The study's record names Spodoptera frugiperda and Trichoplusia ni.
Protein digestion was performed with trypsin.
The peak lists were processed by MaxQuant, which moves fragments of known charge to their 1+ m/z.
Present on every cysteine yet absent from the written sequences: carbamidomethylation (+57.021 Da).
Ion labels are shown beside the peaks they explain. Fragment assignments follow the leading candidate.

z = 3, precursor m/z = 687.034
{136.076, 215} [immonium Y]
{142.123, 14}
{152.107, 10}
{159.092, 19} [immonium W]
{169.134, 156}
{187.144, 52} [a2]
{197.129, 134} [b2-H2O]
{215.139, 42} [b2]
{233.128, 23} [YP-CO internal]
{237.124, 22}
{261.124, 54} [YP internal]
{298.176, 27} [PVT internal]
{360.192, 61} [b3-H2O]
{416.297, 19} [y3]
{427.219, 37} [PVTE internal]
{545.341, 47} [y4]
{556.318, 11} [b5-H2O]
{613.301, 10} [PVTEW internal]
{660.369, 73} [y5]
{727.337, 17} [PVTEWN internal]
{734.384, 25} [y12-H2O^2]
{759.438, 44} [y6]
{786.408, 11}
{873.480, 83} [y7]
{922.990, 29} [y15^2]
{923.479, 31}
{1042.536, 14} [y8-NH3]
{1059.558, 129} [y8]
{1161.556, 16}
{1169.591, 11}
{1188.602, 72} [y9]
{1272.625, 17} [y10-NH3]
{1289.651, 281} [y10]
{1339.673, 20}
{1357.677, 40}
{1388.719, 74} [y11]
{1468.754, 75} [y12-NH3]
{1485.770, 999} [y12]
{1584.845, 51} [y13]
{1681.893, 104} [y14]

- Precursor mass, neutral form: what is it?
  2058.080 Da, calculated as (m/z − 1.00728) × 3.

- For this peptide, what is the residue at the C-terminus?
  Lysine [K].

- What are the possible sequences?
  LTYPVPVTEWNVDELRK, probability 99%

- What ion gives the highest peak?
  Peak at m/z 1485.770, assigned y12: the last 12 residues (PVTEWNVDELRK), charge 1+.